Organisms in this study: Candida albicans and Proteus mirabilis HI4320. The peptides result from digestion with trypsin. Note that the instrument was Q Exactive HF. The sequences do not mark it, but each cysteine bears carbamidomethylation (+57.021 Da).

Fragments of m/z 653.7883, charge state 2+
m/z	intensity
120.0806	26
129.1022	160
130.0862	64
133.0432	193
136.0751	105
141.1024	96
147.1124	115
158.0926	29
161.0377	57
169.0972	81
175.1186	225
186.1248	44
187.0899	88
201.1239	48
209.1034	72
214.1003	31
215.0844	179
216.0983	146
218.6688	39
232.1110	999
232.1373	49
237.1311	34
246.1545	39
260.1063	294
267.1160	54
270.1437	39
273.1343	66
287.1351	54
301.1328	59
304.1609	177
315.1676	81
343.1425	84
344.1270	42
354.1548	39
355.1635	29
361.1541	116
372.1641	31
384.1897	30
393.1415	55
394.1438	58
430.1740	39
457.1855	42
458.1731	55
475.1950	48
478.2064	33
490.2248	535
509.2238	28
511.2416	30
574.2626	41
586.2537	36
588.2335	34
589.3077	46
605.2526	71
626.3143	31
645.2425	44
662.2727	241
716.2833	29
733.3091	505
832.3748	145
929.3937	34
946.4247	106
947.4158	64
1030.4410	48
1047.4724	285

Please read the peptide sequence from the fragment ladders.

Precursor m/z 653.7883, charge 2+, neutral mass 1305.562 Da.

With water plus a proton (19.018) as the starting point, the y ladder from the C-terminus reads:
y1 175.1186: +156.1008 = R
y2 304.1609: +129.0423 = E
y 490.2248: +186.0639 = a gap consistent with W, or A + D, or E + G
y 605.2526: +115.0278 = a mass that would fit D
y 662.2727: +57.0201 = G
y 733.3091: +71.0364 = A
y 832.3748: +99.0657 = V
y 946.4247: +114.0499 = N
y 1047.4724: +101.0477 = T
The last y ion falls 259.10 short of MH+, which corresponds to a gap consistent with C(+57.02) + V, or M + Q

Beginning at a proton (1.007), read the b ions from the N-terminus:
b2 260.1063: +259.0990 = a gap consistent with C(+57.02) + V, or M + Q
b3 361.1541: +101.0478 = T
b4 475.1950: +114.0409 = N
b5 574.2626: +99.0676 = V

The steps fix {259.0990}TNVAG{115.0278}{186.0639}ER, where a mass stands for residues that they leave open.

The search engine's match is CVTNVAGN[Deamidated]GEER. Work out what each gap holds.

C[Carbamidomethyl]V weighs 259.099, for the gap of 259.0990.
N[Deamidated] weighs 115.027, for the gap of 115.0278.
GE weighs 186.064, for the gap of 186.0639.
Calculated mass 1305.562 Da; observed 1305.562 Da.

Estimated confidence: 0.99
Identified fragments:
* 133.0432 = a1
* 158.0926 = y1-NH3
* 175.1186 = y1
* 201.1239 = VT internal
* 216.0983 = TN internal
* 232.1110 = a2
* 260.1063 = b2
* 287.1351 = y2-NH3
* 304.1609 = y2
* 315.1676 = VTN internal
* 343.1425 = b3-H2O
* 361.1541 = b3
* 457.1855 = b4-H2O
* 458.1731 = b4-NH3
* 475.1950 = b4
* 490.2248 = y4
* 574.2626 = b5
* 605.2526 = y5
* 645.2425 = y6-NH3
* 662.2727 = y6
* 716.2833 = y7-NH3
* 733.3091 = y7
* 832.3748 = y8
* 929.3937 = y9-NH3
* 946.4247 = y9
* 1030.4410 = y10-NH3
* 1047.4724 = y10